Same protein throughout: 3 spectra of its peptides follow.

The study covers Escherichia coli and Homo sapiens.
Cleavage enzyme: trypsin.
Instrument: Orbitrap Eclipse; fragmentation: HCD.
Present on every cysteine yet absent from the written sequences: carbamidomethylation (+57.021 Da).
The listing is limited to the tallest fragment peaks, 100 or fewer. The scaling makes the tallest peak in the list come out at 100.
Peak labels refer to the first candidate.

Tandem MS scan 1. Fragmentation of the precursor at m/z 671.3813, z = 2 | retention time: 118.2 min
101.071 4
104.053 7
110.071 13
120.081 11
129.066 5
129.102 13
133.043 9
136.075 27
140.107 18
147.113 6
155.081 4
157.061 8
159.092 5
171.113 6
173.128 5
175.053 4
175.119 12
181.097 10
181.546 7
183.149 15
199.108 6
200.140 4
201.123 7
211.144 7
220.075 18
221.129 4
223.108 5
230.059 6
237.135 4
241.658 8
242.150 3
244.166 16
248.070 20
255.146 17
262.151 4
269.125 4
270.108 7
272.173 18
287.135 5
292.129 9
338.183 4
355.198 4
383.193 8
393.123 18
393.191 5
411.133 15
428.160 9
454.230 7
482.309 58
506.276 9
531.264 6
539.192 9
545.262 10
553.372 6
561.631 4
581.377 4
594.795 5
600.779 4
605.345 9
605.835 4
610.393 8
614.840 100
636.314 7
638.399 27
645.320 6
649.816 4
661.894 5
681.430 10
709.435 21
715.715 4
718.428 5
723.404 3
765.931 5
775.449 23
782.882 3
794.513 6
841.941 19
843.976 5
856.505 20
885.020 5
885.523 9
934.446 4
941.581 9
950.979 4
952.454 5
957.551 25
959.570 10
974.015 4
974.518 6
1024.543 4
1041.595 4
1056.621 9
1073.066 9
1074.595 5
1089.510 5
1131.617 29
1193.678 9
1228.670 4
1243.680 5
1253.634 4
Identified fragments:
* 175.119 = y1
* 262.151 = y2
* 393.191 = y3
* 506.276 = y4
* 605.345 = y5
* 718.428 = y6
* 775.449 = y7
* 959.570 = y8
* 1074.595 = y9
* 1131.617 = y10
* 1228.670 = y11
* 614.840 = y11++
* 211.144 = b2
* 383.193 = b4
* 605.835 = y11-H2O++
* 183.149 = a2
* 355.198 = a4
* 270.108 = int(PGD)
* 454.230 = int(PGDK(prop))
* 104.053 = imm(M)
ID: LPGDK(prop)GLVLMSR - 90%

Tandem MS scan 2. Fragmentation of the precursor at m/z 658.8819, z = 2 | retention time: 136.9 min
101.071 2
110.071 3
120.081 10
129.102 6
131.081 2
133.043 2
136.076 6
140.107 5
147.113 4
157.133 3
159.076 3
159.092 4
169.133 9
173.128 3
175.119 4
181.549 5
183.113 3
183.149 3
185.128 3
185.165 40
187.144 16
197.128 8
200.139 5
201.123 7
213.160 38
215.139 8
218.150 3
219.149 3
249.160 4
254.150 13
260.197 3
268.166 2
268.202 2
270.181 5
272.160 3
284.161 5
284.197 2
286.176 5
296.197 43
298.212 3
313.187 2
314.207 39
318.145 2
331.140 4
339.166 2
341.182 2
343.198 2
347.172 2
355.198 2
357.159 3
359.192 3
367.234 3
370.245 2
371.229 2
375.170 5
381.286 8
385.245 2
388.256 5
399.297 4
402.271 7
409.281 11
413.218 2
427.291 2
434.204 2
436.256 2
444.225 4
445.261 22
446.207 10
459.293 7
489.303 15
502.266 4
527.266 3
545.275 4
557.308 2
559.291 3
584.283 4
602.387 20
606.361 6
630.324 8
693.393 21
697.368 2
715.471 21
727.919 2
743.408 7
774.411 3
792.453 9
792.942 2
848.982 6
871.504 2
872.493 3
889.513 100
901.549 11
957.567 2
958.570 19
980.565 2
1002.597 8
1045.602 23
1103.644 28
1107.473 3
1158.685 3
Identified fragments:
* 147.113 = y1
* 218.150 = y2
* 402.271 = y3
* 489.303 = y4
* 602.387 = y5
* 715.471 = y6
* 901.549 = y7
* 958.570 = y8
* 1045.602 = y9
* 1158.685 = y10
* 159.076 = b2
* 272.160 = b3
* 359.192 = b4
* 129.102 = y1-H2O
* 200.139 = y2-H2O
* 201.123 = y2-NH3
* 385.245 = y3-NH3
* 254.150 = b3-H2O
* 341.182 = b4-H2O
* 584.283 = b6-H2O
* 697.368 = b7-H2O
* 131.081 = a2
* 296.197 = int(ILS-H2O)
* 314.207 = int(ILS)
* 331.140 = int(SGW)
* 343.198 = int(SK(prop)A)
* 444.225 = int(LSGW)
* 159.092 = imm(W)
ID: GTLSGWILSK(prop)AK - 90%

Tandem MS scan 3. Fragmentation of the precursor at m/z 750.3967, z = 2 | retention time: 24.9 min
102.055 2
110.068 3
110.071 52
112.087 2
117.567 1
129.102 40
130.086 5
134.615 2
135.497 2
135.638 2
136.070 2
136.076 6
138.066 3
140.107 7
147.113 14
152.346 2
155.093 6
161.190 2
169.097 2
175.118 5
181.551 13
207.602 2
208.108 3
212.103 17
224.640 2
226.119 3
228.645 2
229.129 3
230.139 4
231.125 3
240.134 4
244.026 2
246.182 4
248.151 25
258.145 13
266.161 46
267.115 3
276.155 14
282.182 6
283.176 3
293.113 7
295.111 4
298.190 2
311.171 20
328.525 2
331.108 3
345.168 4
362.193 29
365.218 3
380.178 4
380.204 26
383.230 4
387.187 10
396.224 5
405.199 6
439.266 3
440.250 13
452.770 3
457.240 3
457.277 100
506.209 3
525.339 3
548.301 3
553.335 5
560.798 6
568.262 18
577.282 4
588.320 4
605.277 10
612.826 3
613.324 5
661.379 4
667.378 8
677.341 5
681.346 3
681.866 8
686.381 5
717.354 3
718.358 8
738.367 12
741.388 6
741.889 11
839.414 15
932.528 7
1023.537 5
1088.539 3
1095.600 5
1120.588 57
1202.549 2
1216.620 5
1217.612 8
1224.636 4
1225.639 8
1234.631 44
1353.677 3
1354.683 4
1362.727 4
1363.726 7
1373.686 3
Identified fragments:
* 147.113 = y1
* 276.155 = y2
* 405.199 = y3
* 568.262 = y4
* 681.346 = y5
* 738.367 = y6
* 839.414 = y7
* 1023.537 = y8
* 1120.588 = y9
* 560.798 = y9++
* 1234.631 = y10
* 1362.727 = y11
* 681.866 = y11++
* 266.161 = b2
* 380.204 = b3
* 661.379 = b5
* 932.528 = b8
* 1095.600 = b9
* 548.301 = b9++
* 1224.636 = b10
* 612.826 = b10++
* 1353.677 = b11
* 677.341 = b11++
* 129.102 = y1-H2O
* 130.086 = y1-NH3
* 258.145 = y2-H2O
* 387.187 = y3-H2O
* 1216.620 = y10-H2O
* 1217.612 = y10-NH3
* 248.151 = b2-H2O
* 362.193 = b3-H2O
* 741.388 = precursor-H2O++
* 741.889 = precursor-NH3++
* 212.103 = int(NP)
* 282.182 = int(PK(prop))
* 293.113 = int(YE)
* 365.218 = int(PK(prop)T-H2O)
* 383.230 = int(PK(prop)T)
* 396.224 = int(NPK(prop))
* 440.250 = int(PK(prop)TG)
* 553.335 = int(PK(prop)TGI)
* 102.055 = imm(E)
* 110.071 = imm(H)
* 136.076 = imm(Y)
* 1354.683 = b11 M+1
* 1363.726 = y11 M+1
ID: HKNPK(prop)TGIYEEK - 90%

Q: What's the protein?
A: Calnexin (CANX, P27824, Homo sapiens).

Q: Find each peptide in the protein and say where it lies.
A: GTLSGWILSKAK (78-89), LPGDKGLVLMSR (114-125), HKNPKTGIYEEK (206-217).

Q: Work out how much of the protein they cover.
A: 6% (36 of 592 residues).